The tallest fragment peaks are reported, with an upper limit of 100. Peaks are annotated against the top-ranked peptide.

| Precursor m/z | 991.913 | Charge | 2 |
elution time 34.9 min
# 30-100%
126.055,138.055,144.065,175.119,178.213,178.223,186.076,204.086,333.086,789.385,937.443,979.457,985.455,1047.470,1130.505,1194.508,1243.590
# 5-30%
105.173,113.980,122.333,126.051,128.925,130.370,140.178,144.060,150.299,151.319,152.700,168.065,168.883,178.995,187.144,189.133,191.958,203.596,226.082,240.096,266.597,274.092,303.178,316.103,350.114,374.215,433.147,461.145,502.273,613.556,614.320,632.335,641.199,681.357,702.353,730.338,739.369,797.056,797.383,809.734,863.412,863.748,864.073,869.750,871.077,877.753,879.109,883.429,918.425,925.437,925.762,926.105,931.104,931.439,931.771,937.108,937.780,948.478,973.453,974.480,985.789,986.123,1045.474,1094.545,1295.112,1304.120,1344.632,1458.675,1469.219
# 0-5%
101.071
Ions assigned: y(1) = 175.119 | y(2) = 303.178 | y(3) = 374.215 | y(4) = 502.273 | y(6) = 702.353 | y(7) = 789.385 | y(8) = 918.425 | y(9) = 1047.470 | y(10) = 1194.508 | b(3) = 333.086 | b(4) = 461.145 | y(10)-CH4SO = 1130.505 | y(11)-CH4SO = 1243.590 | y(12)-CH4SO = 1344.632 | y(13)-CH4SO = 1458.675 | a(4) = 433.147 | imm. Q = 101.071
Rank 1: C[+57.0215]GDQNTLM[+15.9949]EESAEQAQR [0.99]
Formula: C75H123N25O34S2; Calculated monoisotopic mass: 1981.8106 Da; Explained intensity: 25%; Backbone bonds with an ion: 11 of 16; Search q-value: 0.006; Observed mass: 1981.811 Da

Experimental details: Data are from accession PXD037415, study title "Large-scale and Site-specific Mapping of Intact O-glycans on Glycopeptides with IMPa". The study covers Homo sapiens and Mus musculus. Digested with trypsin. The measurements used Orbitrap Fusion Lumos as the mass spectrometer and HCD for fragmentation.